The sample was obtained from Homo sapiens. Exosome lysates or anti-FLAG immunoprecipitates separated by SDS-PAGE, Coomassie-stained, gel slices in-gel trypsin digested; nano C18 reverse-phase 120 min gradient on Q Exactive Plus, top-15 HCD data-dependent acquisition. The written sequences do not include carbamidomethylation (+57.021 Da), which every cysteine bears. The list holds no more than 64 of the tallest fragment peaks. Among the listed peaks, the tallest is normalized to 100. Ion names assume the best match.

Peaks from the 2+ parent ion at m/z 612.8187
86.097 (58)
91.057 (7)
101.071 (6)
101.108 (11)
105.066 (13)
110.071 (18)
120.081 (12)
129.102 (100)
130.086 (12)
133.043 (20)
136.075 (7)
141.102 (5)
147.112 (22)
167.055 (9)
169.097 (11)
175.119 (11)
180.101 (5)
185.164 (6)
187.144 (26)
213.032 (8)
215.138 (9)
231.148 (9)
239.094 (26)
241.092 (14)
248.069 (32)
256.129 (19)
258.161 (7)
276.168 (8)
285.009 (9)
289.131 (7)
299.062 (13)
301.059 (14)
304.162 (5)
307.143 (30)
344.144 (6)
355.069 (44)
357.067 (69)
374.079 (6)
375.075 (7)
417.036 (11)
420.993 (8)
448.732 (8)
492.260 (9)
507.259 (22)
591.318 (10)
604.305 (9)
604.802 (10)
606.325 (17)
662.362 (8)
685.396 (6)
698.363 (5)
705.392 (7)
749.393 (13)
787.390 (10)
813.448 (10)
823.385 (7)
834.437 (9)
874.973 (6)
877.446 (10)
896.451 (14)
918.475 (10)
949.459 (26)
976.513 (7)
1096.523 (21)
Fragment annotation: y1+ +K = 147.112, y2+ +C = 307.143, y4+ +SL = 507.259, y5+ +V = 606.325, y6+ +V = 705.392, y7+ +E = 834.437, y8+ +D = 949.459, y9+ +F = 1096.523, b2+ +KF = 276.168, b8+ = 918.475, y1-H2O+ = 129.102, y1-NH3+ = 130.086, y2-H2O+ = 289.131, b2-H2O+ = 258.161, b7-H2O+ = 787.390, a1+ = 101.108, parent-NH3++ = 604.305, int DEV = 344.144, immonium L/I = 86.097, immonium F = 120.081, immonium C(cam) = 133.043, parent-NH3++ isotope = 604.802
First choice: KFDEVVSLCK - confident, 99%
PTMs: only the fixed ones | Calculated mass: 1223.6220 Da | Cleavages seen: 8 of 9 | From protein: GPI ethanolamine phosphate transferase 1 (PIGN, O95427)